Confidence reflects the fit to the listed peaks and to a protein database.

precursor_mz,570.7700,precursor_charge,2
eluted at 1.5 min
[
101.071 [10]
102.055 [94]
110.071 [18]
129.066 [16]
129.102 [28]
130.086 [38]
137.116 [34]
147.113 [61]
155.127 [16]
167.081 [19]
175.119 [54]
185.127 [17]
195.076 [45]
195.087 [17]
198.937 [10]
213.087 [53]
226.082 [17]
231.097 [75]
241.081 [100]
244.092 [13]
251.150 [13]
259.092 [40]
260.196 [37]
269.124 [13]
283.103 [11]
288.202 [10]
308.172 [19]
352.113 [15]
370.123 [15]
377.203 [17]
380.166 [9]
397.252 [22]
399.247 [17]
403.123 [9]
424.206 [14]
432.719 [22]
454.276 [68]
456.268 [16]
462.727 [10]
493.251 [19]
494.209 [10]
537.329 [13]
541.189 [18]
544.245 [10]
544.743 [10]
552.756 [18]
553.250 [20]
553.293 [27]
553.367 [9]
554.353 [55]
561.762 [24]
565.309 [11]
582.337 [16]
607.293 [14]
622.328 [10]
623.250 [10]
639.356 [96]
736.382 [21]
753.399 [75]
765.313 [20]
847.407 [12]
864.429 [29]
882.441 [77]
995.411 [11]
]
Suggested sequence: EEENGQGHLK
Certainty: 90%
Modifications: none
Molecular formula: C46H73N15O19
Cleavages seen: 8 of 9
Protein: Phosphorylated adapter RNA export protein (PHAX, Q9H814)
Protein positions: 189-198
Organism: Homo sapiens
Observed mass: 1139.525 Da
Order not shown by the fragments: none
Peak identities:
y1+	147.113
y2+	260.196
y3+	397.252
y4+	454.276
y5+	582.337
y6+	639.356
y7+	753.399
y7++	377.203
y8+	882.441
b2+	259.092
y1-H2O+	129.102
y1-NH3+	130.086
y5-NH3+	565.309
y6-NH3+	622.328
y8-H2O+	864.429
y8-H2O++	432.719
b2-H2O+	241.081
b3-H2O+	370.123
b5-H2O+	541.189
a1+	102.055
a2+	231.097
parent-H2O++	561.762
internal GH	195.087
internal EN-H2O	226.082
internal EN	244.092
internal HL	251.150
internal GHL	308.172
internal GQGH	380.166
immonium Q	101.071
immonium H	110.071

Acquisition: The sample comes from Homo sapiens. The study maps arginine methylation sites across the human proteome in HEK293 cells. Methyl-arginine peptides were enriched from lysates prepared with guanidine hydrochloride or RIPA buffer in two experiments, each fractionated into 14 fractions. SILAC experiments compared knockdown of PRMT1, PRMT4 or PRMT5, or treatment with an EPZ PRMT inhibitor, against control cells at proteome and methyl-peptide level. Sample conditions: strain: HEK293; material: cells; extract: total proteome; method: SILAC labelling; fraction: 05. Protease: trypsin. Which fragmentation method? HCD.